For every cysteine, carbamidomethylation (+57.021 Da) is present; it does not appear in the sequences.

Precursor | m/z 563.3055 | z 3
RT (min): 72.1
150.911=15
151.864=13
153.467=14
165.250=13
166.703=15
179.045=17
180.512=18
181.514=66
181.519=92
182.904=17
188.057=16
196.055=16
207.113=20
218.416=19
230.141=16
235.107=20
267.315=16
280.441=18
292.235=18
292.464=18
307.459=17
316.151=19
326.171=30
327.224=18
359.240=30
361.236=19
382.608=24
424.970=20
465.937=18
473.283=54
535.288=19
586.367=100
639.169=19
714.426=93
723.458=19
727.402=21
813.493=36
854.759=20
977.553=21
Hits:
- FSPVESVEVQLNALR (confidence 90%)
Monoisotopic mass: 1686.8941 Da
Precursor mass error: +0.3 ppm
Cleavages seen: 6 of 14
Protein: Uncharacterized protein (CHLRE_16g683300v5, A0A2K3CUW9)
Protein positions: 29-43
What each peak is:
* 207.113 = a2
* 235.107 = b2
* 316.151 = internal VES
* 326.171 = internal PVE
* 359.240 = y3
* 473.283 = y4
* 586.367 = y5
* 714.426 = y6
* 727.402 = y13^2
* 813.493 = y7

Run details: Sample: Chlamydomonas reinhardtii. Experimental condition: strain: CC-4422 (dhc1b-3, mt+); genotype: dhc1b-3 temperature-sensitive dynein-2 heavy chain mutant; material: cilia; treatment: 34 °C for 10 hours, in situ DSSO cross-linking; medium: Tris-acetate-phosphate (TAP); extract: DSSO cross-linked peptides, size exclusion chromatography fraction; fraction: SEC C4. Cleaved with trypsin. Analysis was carried out on Orbitrap Eclipse.